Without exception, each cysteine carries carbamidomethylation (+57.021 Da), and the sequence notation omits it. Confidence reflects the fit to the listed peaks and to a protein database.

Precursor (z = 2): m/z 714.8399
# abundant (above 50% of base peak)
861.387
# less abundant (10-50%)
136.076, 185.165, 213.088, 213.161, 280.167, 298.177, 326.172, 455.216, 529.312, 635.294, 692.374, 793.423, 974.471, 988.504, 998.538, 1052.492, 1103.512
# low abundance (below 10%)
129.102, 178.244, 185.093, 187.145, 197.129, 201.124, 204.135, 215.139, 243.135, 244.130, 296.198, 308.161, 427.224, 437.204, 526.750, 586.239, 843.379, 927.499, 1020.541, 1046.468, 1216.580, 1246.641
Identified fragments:
- 635.294: y5
- 861.387: y7
- 974.471: y8
- 1103.512: y9
- 213.088: b2
- 326.172: b3
- 455.216: b4
- 129.102: y1-H2O
- 843.379: y7-H2O
- 308.161: b3-H2O
- 437.204: b4-H2O
- 185.093: a2
- 298.177: a3
- 427.224: a4
- 215.139: int(LE-CO)
- 243.135: int(LE)
- 586.239: int(PETEE)
Peptide call: [+26.0157]-EGLELPETEEEK
Confidence: 40%
Runners-up: other - 60%
Observed mass: 1427.665 Da

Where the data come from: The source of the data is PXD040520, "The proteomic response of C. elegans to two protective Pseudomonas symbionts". organism=Caenorhabditis elegans. About 1,500 worms per replicate were lysed with SDS/guanidinium buffer, sonicated with glass beads, reduced, alkylated and digested by SP3. Label-free DDA HCD nanoLC-MS/MS used a 2 h gradient on a 50 cm C18 column with an Orbitrap Fusion Lumos. Sample conditions: material: whole body; genotype: wild type; treatment: Pseudomonas lurida MYb11; time: 12 h post L4 (young adult); medium: peptone-free medium plates. Proteins were cut into peptides with trypsin. The fragmentation method was HCD, and the measurements were made on Orbitrap Fusion Lumos.